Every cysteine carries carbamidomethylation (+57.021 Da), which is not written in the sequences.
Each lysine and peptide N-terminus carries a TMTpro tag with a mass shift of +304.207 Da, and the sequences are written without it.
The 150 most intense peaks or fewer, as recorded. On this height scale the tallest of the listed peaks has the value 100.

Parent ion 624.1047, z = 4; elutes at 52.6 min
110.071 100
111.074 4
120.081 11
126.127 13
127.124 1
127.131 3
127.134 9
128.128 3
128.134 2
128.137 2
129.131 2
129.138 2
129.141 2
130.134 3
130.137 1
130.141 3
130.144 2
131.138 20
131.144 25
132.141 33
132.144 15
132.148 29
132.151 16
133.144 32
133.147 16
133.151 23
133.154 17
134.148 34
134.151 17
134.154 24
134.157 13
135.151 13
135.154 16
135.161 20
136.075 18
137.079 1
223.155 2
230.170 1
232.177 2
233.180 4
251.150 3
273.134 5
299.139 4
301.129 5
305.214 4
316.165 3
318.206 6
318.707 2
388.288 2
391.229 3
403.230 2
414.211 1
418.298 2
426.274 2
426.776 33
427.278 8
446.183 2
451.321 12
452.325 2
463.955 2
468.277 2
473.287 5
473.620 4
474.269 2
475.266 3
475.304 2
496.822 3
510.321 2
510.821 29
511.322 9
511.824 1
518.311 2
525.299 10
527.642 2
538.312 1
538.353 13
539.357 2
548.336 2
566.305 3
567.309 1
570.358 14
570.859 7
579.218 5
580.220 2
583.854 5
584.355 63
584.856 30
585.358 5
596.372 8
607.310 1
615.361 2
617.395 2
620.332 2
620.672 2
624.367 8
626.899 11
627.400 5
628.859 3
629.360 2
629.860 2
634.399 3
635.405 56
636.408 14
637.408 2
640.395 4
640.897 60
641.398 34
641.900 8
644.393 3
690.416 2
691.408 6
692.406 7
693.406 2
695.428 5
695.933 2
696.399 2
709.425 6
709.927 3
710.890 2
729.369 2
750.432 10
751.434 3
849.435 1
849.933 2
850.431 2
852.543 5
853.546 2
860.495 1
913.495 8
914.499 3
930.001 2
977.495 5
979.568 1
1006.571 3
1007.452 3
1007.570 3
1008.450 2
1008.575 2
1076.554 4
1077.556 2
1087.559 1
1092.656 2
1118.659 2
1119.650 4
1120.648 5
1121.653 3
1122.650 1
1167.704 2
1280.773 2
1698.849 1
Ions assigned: {"451.321": "y1 +K", "538.353": "y2 +S", "635.405": "y3 +P", "318.206": "y3^2", "750.432": "y4 +D", "913.495": "y5 +Y", "1076.554": "y6 +Y", "607.310": "y7^2 +H", "852.543": "b2 +KD", "426.776": "b2^2", "475.304": "b3^2 +P", "510.821": "b4^2 +A", "1167.704": "b5 +F", "584.355": "b5^2", "640.897": "b6^2 +L", "709.425": "b7^2 +H", "473.287": "b7^3", "527.642": "b8^3 +Y", "930.001": "b10^2 +YD", "620.332": "b10^3", "617.395": "y3-H2O", "223.155": "int(LH-CO)", "251.150": "int(LH)", "273.134": "int(HY-CO)", "301.129": "int(HY)", "316.165": "int(PAF)", "414.211": "int(LHY)", "566.305": "int(PAFLH)", "579.218": "int(HYYD)", "729.369": "int(PAFLHY)", "110.071": "immonium H", "120.081": "immonium F", "136.075": "immonium Y", "305.214": "intact tag", "126.127": "tag reporter", "127.124": "tag reporter", "127.131": "tag reporter", "127.134": "tag reporter", "128.128": "tag reporter", "128.134": "tag reporter", "128.137": "tag reporter", "129.131": "tag reporter", "129.138": "tag reporter", "129.141": "tag reporter", "130.134": "tag reporter", "130.137": "tag reporter", "130.141": "tag reporter", "130.144": "tag reporter", "131.138": "tag reporter", "131.144": "tag reporter", "132.141": "tag reporter", "132.144": "tag reporter", "132.148": "tag reporter", "132.151": "tag reporter", "133.144": "tag reporter", "133.147": "tag reporter", "133.151": "tag reporter", "133.154": "tag reporter", "134.148": "tag reporter", "134.151": "tag reporter", "134.154": "tag reporter", "134.157": "tag reporter", "135.151": "tag reporter", "135.154": "tag reporter", "135.161": "tag reporter", "111.074": "immonium H iso1", "137.079": "immonium Y iso1", "318.707": "y3^2 iso1", "427.278": "b2^2 iso1", "452.325": "y1 iso1", "473.620": "b7^3 iso1", "511.322": "b4^2 iso1", "511.824": "b4^2 iso2", "539.357": "y2 iso1", "567.309": "int(PAFLH) iso1", "580.220": "int(HYYD) iso1", "584.856": "b5^2 iso1", "585.358": "b5^2 iso2", "620.672": "b10^3 iso1", "636.408": "y3 iso1", "637.408": "y3 iso2", "641.398": "b6^2 iso1", "641.900": "b6^2 iso2", "709.927": "b7^2 iso1", "751.434": "y4 iso1", "853.546": "b2 iso1", "914.499": "y5 iso1", "1077.556": "y6 iso1"}
Possible peptides: {"KDPAFLHYYDPSK": 0.99}
PTMs: only the fixed ones
Calculated monoisotopic mass: 2492.3885 Da
Precursor error: +0.5 ppm
Cleavages seen: 11 of 12
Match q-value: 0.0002
Precursor neutral mass: 2492.390 Da
Residues the ladder does not order: K1-D2

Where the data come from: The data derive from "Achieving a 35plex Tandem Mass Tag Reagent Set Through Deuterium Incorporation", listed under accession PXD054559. The sample analysed here came from Homo sapiens. The sample: material: cells. Digestion: trypsin. Fragmentation type: HCD.